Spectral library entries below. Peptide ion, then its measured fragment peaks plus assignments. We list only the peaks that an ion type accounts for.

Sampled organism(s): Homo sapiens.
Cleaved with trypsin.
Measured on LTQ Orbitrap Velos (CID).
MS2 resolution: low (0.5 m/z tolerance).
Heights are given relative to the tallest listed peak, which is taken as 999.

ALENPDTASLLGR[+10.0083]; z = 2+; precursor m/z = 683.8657
242.15 61 y2
355.23 117 y3
428.26 128 b4
468.18 97 y4
470.30 221 y9++
555.27 337 y5
556.35 86 y5 M+1
592.02 98 y11++
626.30 270 y6
648.67 521 y12++
723.18 74 b7-H2O
727.38 126 y7
842.39 92 y8
881.32 55 b9-H2O
882.41 56 b9-NH3
939.42 999 y9
940.44 480 y9 M+1
1053.51 272 y10
1054.42 148 y10 M+1
1182.53 88 y11 or b12
Estimated confidence: confident

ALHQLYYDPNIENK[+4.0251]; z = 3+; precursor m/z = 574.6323
359.83 766 y6++
417.34 143 y7++
502.88 534 b8++
621.32 162 y5
718.40 999 y6
719.38 463 y6 M+1
726.35 622 b6
727.41 192 b6 M+1
833.41 293 y7
834.47 66 y7 M+1
889.46 163 b7
890.40 120 b7 M+1
996.48 102 y8
1004.40 343 b8
1005.43 221 b8 M+1
Estimated confidence: confident

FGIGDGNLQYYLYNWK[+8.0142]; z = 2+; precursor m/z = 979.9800
455.33 259 y3
490.20 114 b5
618.27 366 y4
619.37 154 y4 M+1
644.16 102 b7-NH3
731.34 375 y5
732.42 157 y5 M+1
756.37 121 b8-H2O
757.36 155 b8-NH3
774.44 126 b8
821.58 121 y13++
885.33 148 b9-NH3
894.41 686 y6
895.35 269 y6 M+1
1048.43 148 b10-NH3
1057.36 999 y7
1058.38 491 y7 M+1
1168.54 249 y8-NH3
1169.49 131 y8-NH3 M+1
1185.43 681 y8
1186.38 456 y8 M+1
1211.43 139 b11-NH3
1298.50 372 y9
1299.57 138 y9 M+1
1324.55 110 b12-NH3
1469.67 356 y11
1470.64 253 y11 M+1
1641.69 162 y13
1642.67 191 y13 M+1
Estimated confidence: confident

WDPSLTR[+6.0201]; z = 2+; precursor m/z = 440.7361
274.09 59 a2
282.22 34 y2
290.22 269 y5++
302.13 266 b2
395.27 109 y3
468.19 179 b4-H2O
469.19 55 b4-H2O M+1
482.31 79 y4
579.29 999 y5
580.30 218 y5 M+1
694.43 73 y6
Estimated confidence: confident

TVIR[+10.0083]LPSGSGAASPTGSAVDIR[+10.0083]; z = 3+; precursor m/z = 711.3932
298.27 176 y2
463.35 316 y9++ or b4-NH3
506.92 177 y10++
604.25 999 b13++
670.44 192 y6
727.43 200 y7
811.18 141 b18++
828.46 230 y8
834.41 130 b8
860.55 193 b19++
908.40 127 y9-NH3
925.38 996 y9
926.38 349 y9 M+1
1012.44 261 y10
1049.41 121 b11
1120.54 213 b12
1207.62 240 b13
1208.50 169 b13 M+1
Estimated confidence: confident